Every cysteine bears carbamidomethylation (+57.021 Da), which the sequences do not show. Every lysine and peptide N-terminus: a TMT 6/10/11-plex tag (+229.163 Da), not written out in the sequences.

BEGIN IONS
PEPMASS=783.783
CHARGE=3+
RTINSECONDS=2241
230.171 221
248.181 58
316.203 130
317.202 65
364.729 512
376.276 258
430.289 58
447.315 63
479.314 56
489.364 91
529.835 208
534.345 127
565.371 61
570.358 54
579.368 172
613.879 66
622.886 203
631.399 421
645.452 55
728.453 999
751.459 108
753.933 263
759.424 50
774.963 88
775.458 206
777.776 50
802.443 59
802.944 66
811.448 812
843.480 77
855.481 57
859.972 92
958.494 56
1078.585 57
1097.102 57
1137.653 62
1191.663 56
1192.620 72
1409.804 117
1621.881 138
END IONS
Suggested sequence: LKGEATVSFDDPPSAK (0.99)
Modified residues: only the fixed ones; Chemical formula: C97[13C]12H176N21[15N]3O32; Matched intensity: 80%; Bond coverage: 10 of 15; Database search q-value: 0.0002
Identified fragments: y5 (728.453), b11++ (811.448), y5++ (364.729), y4 (631.399), b10++ (753.933), y1 (376.276), intact tag (230.171), b6++ (529.835), b8++ (622.886), b7++ (579.368), b11 (1621.881), y4++ (316.203), y3 (534.345), b12++ (859.972), y6 (843.480), b8-H2O++ (613.879), b11-H2O++ iso1 (802.944), y2 (447.315), b11-H2O++ (802.443), y2-NH3 (430.289), b5++ (479.314), b7-H2O++ (570.358), parent-H2O+++ (777.776)
Probable co-eluting peptide: SLSQNYGVLK (2+), giving y2 (489.364), y4 (645.452), b5 (759.424), y8 (1137.653), b9 (1191.663)

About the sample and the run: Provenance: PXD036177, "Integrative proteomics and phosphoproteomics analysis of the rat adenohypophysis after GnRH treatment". organism=Rattus norvegicus. Recorded for this sample: material: adenohypophysis; multiplexed conditions: negative control and GnRH (gonadorelin) treated. Digestion was done with trypsin. Mass spectrometer Q Exactive HF, fragmentation HCD.